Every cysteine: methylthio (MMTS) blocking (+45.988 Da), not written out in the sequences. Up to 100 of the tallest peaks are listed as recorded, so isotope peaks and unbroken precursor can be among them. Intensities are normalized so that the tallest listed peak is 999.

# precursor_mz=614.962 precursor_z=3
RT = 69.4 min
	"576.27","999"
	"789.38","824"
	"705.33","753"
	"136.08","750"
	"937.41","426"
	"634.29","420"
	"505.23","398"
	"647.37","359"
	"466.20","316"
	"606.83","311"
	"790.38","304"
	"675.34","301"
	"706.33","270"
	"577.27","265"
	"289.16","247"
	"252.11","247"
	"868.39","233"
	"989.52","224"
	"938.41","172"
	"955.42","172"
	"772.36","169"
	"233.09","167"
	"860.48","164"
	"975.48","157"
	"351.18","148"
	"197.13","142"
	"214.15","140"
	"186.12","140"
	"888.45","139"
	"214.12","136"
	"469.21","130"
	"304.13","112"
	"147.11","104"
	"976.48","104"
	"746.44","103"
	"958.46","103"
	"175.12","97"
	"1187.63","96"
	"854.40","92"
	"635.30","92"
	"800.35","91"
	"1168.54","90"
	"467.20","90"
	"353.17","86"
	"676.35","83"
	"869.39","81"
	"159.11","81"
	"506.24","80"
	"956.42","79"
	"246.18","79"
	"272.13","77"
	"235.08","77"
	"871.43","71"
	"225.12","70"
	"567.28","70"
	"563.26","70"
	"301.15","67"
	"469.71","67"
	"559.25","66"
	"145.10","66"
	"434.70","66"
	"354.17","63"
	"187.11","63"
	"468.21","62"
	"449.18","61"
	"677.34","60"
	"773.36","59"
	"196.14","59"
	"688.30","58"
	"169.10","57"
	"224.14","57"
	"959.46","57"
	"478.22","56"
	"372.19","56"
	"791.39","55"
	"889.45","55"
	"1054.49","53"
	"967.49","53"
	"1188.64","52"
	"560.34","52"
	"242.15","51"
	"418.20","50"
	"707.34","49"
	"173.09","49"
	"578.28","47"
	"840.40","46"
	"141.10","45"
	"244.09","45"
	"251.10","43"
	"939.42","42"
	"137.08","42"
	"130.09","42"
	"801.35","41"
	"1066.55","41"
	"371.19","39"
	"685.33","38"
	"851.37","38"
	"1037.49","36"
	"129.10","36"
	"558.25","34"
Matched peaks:
* 136.08 = imm. Y
* 137.08 = imm. Y M+1
* 141.10 = int PA-CO
* 159.11 = int SV-CO
* 169.10 = int PA
* 175.12 = y1
* 186.12 = int VN-CO
* 187.11 = int SV
* 214.12 = int VN
* 233.09 = int YS-H2O
* 235.08 = b2-NH3
* 244.09 = int EN
* 251.10 = int YS
* 252.11 = b2
* 272.13 = y2-NH3
* 289.16 = y2
* 301.15 = int SVN
* 351.18 = b3
* 353.17 = b7++
* 372.19 = int NVAS
* 418.20 = y3
* 434.70 = b8++
* 449.18 = b4-NH3
* 466.20 = b4
* 467.20 = b4 M+1
* 469.21 = b9-H2O++
* 469.71 = b9-H2O++ M+1
* 478.22 = b9++
* 505.23 = y4
* 506.24 = y4 M+1
* 559.25 = y5-NH3
* 563.26 = b5
* 576.27 = y5
* 577.27 = y5 M+1
* 578.28 = y5 M+2
* 634.29 = b6
* 635.30 = b6 M+1
* 675.34 = y6
* 676.35 = y6 M+1
* 677.34 = a7
* 688.30 = b7-NH3
* 705.33 = b7
* 706.33 = b7 M+1
* 707.34 = b7 M+2
* 772.36 = y7-NH3
* 773.36 = y7-NH3 M+1
* 789.38 = y7
* 790.38 = y7 M+1
* 791.39 = y7 M+2
* 851.37 = b8-NH3
* 868.39 = b8
* 869.39 = b8 M+1
* 871.43 = y8-NH3
* 888.45 = y8
* 889.45 = y8 M+1
* 937.41 = b9-H2O
* 955.42 = b9
* 956.42 = b9 M+1
* 958.46 = y9-NH3
* 959.46 = y9-NH3 M+1
* 975.48 = y9
* 976.48 = y9 M+1
* 1054.49 = b10
* 1168.54 = b11
Match: NHVDPAAYSVNVASENR - secure
Chemical formula: C77H119N25O28
Theoretical neutral mass: 1841.8656 Da
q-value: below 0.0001
Organism: Saccharomyces cerevisiae
Precursor neutral mass: 1841.864 Da

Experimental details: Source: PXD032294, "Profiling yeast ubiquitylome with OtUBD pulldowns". Species of origin: Saccharomyces cerevisiae. Sample details: material: whole cell lysate, affinity pulldown eluate; medium: YPD; time: mid-exponential phase. Peptides were generated by digestion with trypsin. The measurements were made on Q Exactive.